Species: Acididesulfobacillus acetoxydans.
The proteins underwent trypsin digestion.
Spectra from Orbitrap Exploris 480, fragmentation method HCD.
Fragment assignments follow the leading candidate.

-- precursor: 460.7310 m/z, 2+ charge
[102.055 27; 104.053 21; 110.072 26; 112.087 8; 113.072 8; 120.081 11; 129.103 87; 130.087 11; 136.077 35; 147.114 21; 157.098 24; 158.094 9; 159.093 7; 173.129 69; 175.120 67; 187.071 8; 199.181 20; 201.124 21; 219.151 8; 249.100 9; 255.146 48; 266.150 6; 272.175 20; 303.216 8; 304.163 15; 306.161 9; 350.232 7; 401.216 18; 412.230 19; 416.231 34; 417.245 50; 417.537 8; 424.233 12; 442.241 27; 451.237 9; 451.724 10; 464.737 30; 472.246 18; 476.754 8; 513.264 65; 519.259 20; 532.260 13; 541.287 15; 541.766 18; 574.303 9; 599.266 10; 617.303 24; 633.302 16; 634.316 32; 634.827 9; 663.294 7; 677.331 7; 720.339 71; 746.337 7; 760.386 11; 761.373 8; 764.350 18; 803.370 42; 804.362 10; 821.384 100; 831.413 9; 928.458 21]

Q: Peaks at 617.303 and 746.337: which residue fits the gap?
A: The separation is 129.034, consistent with glutamate (E) at residue mass 129.043.

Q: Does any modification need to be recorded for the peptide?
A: Negative.

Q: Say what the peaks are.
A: 720.339 y6; 173.129 a2; 175.120 y1; 102.055 imm(E); 617.303 b6; 104.053 imm(M); 201.124 b2; 401.216 y3; 633.302 y5; 304.163 y2; 532.260 y4; 451.724 precursor-H2O(2+); 158.094 y1-NH3; 112.087 imm(R-NH3); 746.337 b7

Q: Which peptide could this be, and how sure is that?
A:
1. SLSTMPER (confident, 99%)

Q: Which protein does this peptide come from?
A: ParE toxin of type II toxin-antitoxin system, parDE (DEACI_2611, A0A8S0WZL2), residues 47 to 54.

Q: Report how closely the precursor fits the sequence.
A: Theoretical m/z 460.7289; mass error +4.5 ppm.